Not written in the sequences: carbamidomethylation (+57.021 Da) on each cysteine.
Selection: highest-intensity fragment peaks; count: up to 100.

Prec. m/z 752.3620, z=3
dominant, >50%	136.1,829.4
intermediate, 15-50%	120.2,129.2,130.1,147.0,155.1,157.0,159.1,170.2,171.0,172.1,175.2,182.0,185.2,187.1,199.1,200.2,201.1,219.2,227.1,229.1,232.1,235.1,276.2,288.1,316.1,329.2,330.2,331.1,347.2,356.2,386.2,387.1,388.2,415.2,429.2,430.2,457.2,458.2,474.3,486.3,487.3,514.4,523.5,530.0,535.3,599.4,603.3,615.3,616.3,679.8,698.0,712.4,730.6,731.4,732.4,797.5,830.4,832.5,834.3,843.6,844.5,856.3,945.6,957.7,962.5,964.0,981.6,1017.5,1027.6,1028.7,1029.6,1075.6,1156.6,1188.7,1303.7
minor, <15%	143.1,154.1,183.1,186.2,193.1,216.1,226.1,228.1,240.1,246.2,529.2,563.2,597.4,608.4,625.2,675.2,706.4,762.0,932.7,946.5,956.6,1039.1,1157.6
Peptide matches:
  LLEAGEVYEAYSTPEEVEAR, almost certain
Mods: none
Elemental formula: C99H151N23O37
Precursor error: +0.0 ppm
Explained intensity: 21%
Backbone bonds with an ion: 10 of 19
Species: Mycolicibacterium smegmatis
Neutral mass: 2254.064 Da
Order not shown by the fragments: A4-V7, Y8-A10, S12-T13, P14-E15, V17-E18
Identified fragments: [(136.1, "imm(Y)"), (829.4, "y7"), (175.2, "y1"), (199.1, "a2"), (1017.5, "y9"), (227.1, "b2"), (356.2, "b3"), (1075.6, "b10"), (830.4, "y7 13C"), (229.1, "y2-NH3"), (474.3, "y4"), (415.2, "y7^2"), (603.3, "y5"), (712.4, "b7"), (246.2, "y2")]

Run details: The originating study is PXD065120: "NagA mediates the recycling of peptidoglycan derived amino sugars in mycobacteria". The sample was taken from Mycolicibacterium smegmatis. Experimental condition: material: whole cells; medium: Middlebrook 7H9; time: mid-exponential phase (OD600 0.8); genotype: nagA deletion mutant. Proteins were cut into peptides with trypsin. Data acquired on Orbitrap Fusion. MS2 resolution: low (0.5 m/z tolerance).